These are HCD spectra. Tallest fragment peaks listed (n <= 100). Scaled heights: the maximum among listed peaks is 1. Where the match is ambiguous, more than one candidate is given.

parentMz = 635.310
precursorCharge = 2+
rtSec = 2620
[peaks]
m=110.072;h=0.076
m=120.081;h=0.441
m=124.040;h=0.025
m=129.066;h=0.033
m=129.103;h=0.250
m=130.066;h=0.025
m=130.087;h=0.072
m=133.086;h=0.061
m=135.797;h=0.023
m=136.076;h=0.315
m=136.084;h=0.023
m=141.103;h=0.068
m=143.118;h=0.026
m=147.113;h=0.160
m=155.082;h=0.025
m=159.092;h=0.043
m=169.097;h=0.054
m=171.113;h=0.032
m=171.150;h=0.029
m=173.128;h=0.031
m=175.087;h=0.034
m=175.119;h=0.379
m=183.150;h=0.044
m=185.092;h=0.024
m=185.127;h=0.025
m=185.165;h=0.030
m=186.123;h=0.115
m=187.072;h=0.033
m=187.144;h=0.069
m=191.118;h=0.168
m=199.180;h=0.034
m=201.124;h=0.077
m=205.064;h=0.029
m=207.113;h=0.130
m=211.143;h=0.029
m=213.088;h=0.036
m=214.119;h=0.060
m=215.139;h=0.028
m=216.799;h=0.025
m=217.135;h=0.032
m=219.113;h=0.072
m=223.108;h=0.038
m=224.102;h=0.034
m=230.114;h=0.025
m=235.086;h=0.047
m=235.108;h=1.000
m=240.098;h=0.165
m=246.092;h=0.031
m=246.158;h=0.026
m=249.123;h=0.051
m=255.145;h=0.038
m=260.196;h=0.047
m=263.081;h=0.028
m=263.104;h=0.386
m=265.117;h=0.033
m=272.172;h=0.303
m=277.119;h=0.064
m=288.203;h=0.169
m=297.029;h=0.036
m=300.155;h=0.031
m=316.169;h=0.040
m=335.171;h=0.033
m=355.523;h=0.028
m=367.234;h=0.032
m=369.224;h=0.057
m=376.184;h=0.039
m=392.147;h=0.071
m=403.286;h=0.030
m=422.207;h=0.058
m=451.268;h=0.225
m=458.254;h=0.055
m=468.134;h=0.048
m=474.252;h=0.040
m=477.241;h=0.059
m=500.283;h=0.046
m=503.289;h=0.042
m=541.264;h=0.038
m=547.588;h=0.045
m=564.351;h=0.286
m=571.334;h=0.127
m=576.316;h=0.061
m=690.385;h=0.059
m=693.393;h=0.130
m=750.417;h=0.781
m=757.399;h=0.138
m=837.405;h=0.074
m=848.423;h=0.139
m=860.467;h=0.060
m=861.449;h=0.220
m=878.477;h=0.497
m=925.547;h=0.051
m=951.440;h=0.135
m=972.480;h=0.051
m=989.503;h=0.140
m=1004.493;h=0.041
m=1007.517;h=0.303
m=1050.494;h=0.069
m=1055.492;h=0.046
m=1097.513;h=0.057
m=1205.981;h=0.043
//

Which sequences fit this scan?
DFEQGELYLR (99%)

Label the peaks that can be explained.
120.081: immonium F
136.076: immonium Y
175.119: y1
187.072: internal GE
235.108: a2
249.123: internal FE-CO
263.104: b2
277.119: internal FE
288.203: y2
300.155: internal GEL
392.147: b3
451.268: y3
564.351: y4
693.393: y5
750.417: y6
860.467: y7-H2O
861.449: y7-NH3
878.477: y7
989.503: y8-H2O
1007.517: y8

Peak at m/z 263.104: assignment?
Peak m/z 263.104 -> b2: the first 2 residues (DF), charge 1+.

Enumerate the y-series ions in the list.
y1, y2, y3, y4, y5, y6, y7 and y8.

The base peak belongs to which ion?
At m/z 235.108: a2, corresponding to the first 2 residues (DF), charge 1+, minus CO.